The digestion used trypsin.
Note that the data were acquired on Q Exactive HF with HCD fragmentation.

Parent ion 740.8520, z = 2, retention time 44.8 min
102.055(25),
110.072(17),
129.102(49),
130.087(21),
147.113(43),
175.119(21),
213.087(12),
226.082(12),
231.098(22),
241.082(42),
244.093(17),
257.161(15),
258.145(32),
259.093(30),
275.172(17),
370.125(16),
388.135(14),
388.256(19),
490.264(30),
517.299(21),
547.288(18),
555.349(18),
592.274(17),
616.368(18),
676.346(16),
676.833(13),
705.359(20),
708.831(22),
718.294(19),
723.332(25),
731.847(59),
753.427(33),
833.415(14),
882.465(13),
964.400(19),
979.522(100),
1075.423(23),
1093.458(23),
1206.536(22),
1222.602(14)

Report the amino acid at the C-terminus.
K, lysine.

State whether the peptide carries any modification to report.
No modifications to list.

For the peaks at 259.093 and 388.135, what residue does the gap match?
The step is 129.042; glutamate (E) has residue mass 129.043 and matches it.

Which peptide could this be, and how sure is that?
EEENPEHVEIQK - 99%

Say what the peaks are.
a1 = 102.055, imm. H = 110.072, y1-H2O = 129.102, y1-NH3 = 130.087, y1 = 147.113, internal-EN-H2O = 226.082, a2 = 231.098, b2-H2O = 241.082, internal-EN = 244.093, y2-H2O = 257.161, y2-NH3 = 258.145, b2 = 259.093, y2 = 275.172, b3-H2O = 370.125, b3 = 388.135, y3 = 388.256, y8²⁺ = 490.264, y4 = 517.299, y9²⁺ = 547.288, internal-PEHVE = 592.274, y5 = 616.368, internal-PEHVEI = 705.359, prec-H2O²⁺ = 731.847, y6 = 753.427, y7 = 882.465, b8 = 964.400, y8 = 979.522, b10 = 1206.536, y10 = 1222.602

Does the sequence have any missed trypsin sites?
No site was missed.

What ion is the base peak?
You are looking at y8 at m/z 979.522, which corresponds to the last 8 residues (PEHVEIQK), charge 1+.

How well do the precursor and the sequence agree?
Taking 740.8494 as the calculated m/z, the error equals +3.6 ppm.

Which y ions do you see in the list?
y1, y2, y3, y4, y5, y6, y7, y8, y9 and y10.